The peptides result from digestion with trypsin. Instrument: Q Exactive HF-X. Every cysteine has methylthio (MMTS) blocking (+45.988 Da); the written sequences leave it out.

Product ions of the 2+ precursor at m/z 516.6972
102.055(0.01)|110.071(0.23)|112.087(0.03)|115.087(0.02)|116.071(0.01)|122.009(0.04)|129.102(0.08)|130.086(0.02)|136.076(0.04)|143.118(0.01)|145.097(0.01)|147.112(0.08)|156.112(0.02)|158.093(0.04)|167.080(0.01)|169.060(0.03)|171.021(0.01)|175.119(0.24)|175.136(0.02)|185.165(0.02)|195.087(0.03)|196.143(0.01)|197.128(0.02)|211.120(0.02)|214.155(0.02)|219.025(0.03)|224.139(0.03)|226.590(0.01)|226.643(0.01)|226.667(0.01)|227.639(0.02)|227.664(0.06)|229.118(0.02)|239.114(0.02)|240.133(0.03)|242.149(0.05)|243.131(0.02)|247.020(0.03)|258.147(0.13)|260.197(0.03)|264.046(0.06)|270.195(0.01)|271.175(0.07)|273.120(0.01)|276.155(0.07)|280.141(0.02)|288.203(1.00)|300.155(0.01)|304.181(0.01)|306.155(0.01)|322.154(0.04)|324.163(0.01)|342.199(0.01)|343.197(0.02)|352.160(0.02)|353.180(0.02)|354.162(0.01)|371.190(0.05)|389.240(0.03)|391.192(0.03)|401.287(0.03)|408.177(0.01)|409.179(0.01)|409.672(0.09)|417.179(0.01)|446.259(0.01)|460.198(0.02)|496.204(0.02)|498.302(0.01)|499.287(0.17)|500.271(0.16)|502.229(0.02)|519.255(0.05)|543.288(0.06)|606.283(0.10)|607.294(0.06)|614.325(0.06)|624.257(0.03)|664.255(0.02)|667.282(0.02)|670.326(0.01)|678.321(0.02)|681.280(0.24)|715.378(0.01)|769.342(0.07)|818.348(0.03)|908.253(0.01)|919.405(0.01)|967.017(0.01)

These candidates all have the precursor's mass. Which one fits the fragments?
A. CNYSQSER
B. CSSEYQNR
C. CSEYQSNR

A. Count the b and y ions that match: 6 for A, 1 for B and 1 for C.

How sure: confident, 99%
Interpreted peaks: y1 = 175.119, y5 = 606.283, y6 = 769.342, b2 = 264.046, y4 = 519.255, y1-NH3 = 158.093, a1 = 122.009, Imm-Y = 136.076, b2-NH3 = 247.020, y3 = 391.192, Imm-R-NH3 = 112.087, y4-NH3 = 502.229, Imm-E = 102.055